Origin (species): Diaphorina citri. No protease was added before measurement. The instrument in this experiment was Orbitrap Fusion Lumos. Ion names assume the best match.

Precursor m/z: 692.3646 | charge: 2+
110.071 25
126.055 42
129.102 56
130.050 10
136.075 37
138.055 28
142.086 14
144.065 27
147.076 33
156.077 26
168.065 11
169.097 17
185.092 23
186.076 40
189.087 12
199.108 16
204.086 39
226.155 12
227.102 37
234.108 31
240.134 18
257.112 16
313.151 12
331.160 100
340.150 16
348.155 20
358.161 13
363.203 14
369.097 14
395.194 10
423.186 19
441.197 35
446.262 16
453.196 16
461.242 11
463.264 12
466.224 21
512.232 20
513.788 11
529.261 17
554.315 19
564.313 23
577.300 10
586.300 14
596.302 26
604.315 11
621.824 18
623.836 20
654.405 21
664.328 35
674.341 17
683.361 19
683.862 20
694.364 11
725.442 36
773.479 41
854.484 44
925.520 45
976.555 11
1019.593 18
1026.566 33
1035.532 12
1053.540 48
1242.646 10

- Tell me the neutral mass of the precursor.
  Evaluating 2 × (m/z − 1.00728) gives 1382.715 Da.

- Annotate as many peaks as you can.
  y1 156.077
y5 654.405
y6 725.442
y7 854.484
y8 925.520
y8^2 463.264
y9 1026.566
y9^2 513.788
y10^2 564.313
y11 1242.646
y11^2 621.824
b1 142.086
b2 257.112
b3 358.161
b3-H2O 340.150
b4-H2O 441.197
b5-H2O 512.232
parent-H2O^2 683.361
immonium H 110.071
parent-H2O^2 13C 683.862

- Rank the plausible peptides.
  [Acetyl]-VDTTAEATKRLH
Confidence: high, 99%

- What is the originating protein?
  Sorting nexin-3 (LOC103514182, A0A1S3D9U8), residues 2 to 13.

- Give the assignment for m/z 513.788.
  What appears at m/z 513.788 is y9^2, namely the last 9 residues (TAEATKRLH), charge 2+.

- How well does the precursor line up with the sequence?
  Compared with the calculated m/z (692.3650), the error amounts to -0.5 ppm.

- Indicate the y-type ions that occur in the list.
  y1, y5, y6, y7, y8, y9, y10 and y11.